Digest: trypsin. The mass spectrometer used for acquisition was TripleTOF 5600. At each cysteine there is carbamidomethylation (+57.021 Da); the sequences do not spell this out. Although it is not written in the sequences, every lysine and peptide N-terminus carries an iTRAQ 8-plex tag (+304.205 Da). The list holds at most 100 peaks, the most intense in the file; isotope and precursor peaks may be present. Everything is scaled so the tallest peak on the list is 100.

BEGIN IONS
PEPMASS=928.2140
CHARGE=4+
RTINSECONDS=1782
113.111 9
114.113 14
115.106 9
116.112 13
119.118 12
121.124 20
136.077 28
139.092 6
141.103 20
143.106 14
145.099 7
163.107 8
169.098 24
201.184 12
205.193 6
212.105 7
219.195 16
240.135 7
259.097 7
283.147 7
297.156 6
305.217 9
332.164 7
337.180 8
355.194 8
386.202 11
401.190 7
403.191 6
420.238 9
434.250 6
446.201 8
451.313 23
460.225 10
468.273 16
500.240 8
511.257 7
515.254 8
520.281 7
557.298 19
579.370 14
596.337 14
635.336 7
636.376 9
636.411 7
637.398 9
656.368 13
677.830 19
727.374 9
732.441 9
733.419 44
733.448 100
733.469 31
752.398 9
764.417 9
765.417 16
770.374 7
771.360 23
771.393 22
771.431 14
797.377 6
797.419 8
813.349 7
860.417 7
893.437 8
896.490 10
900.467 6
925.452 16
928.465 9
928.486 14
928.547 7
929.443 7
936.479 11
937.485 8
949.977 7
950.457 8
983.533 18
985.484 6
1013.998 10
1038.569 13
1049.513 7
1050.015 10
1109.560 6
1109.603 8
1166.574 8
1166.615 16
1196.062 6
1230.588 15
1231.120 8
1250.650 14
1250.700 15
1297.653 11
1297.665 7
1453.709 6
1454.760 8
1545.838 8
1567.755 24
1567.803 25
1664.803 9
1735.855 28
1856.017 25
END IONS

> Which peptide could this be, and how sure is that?
1. DHVDPGLAGMGVNPAYAGAYGAAPAVSYPGGAK | confident

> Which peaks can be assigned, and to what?
y1: 451.313
y3: 579.370
y5: 733.448
y7: 983.533
y10: 1250.700
b1: 420.238
b2: 557.298
b3: 656.368
b4: 771.393
b4 2+: 386.202
b6: 925.452
b7: 1038.569
b8: 1109.603
b9: 1166.615
b10: 1297.653
b11 2+: 677.830
b12: 1453.709
b12 2+: 727.374
b13: 1567.803
b14: 1664.803
b15: 1735.855
b16 2+: 949.977
b17 2+: 985.484
b18 2+: 1013.998
b19 2+: 1049.513
b23 2+: 1230.588
internal AAP: 240.135
internal GAAP: 297.156
internal PAVS: 355.194
internal NPAY: 446.201
imm(Y): 136.077
tag reporter: 113.111
tag reporter: 114.113
tag reporter: 115.106
tag reporter: 116.112
tag reporter: 119.118
b19 2+ isotope: 1050.015